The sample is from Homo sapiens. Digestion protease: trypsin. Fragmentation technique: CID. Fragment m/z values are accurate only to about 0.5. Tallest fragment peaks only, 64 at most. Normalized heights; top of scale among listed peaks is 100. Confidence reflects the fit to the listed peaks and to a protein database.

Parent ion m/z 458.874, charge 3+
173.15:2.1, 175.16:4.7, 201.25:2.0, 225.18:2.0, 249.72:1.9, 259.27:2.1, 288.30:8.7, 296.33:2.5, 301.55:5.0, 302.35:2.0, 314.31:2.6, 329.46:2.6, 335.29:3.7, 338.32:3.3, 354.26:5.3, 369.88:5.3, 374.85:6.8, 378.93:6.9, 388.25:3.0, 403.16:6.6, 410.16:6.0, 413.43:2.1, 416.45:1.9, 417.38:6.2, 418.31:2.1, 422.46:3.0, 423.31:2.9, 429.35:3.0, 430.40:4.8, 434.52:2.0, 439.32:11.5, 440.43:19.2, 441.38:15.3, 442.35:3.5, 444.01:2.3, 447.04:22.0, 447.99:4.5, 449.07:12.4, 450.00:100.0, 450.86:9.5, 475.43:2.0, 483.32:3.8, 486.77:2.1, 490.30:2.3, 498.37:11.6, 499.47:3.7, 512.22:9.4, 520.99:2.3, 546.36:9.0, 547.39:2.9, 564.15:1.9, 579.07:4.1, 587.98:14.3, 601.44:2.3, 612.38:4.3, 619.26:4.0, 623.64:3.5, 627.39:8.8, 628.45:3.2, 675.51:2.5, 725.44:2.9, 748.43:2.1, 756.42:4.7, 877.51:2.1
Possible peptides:
1. SLMASEEEYSTK [99%]
Matched intensity: 22%
Identified fragments: 173.15 a2; 201.25 b2; 335.29 y3; 378.93 y6^2; 403.16 b4; 439.32 b8^2; 486.77 y8^2; 490.30 b5; 498.37 y4; 499.47 y4 iso1; 587.98 y10^2; 619.26 b6; 627.39 y5; 628.45 y5 iso1; 748.43 b7; 756.42 y6; 877.51 b8